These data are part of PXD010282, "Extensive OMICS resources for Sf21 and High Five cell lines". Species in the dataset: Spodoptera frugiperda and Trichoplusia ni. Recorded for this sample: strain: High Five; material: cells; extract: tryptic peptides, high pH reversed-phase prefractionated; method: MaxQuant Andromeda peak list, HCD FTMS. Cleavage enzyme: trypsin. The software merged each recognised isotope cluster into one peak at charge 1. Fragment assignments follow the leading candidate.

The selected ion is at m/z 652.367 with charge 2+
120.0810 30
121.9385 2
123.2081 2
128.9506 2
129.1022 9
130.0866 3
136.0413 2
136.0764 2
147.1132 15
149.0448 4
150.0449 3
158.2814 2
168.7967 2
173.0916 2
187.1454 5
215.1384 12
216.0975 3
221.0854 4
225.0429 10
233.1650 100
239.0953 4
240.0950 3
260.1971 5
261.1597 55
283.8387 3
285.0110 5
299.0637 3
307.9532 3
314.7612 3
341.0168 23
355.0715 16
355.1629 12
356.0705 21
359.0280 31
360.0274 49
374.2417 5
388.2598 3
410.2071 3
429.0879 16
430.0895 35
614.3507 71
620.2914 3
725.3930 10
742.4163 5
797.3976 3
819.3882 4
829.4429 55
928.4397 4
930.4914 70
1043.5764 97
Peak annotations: 147.1132 [y1], 260.1971 [y2], 388.2598 [y3], 614.3507 [y5], 742.4163 [y6], 829.4429 [y7], 930.4914 [y8], 1043.5764 [y9], 261.1597 [b2], 374.2417 [b3], 129.1022 [y1-H2O], 130.0866 [y1-NH3], 725.3930 [y6-NH3], 233.1650 [a2], 187.1454 [LT-CO internal], 215.1384 [LT internal], 216.0975 [SQ internal], 355.1629 [QPE internal], 120.0810 [imm. F]
Proposed peptides:
1. FILTSQPEQLK: high
Modifications: none
Elemental formula: C60H98N14O18
Matched intensity: 68%
Cleavages seen: 8 of 10
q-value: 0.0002
Precursor neutral mass: 1302.719 Da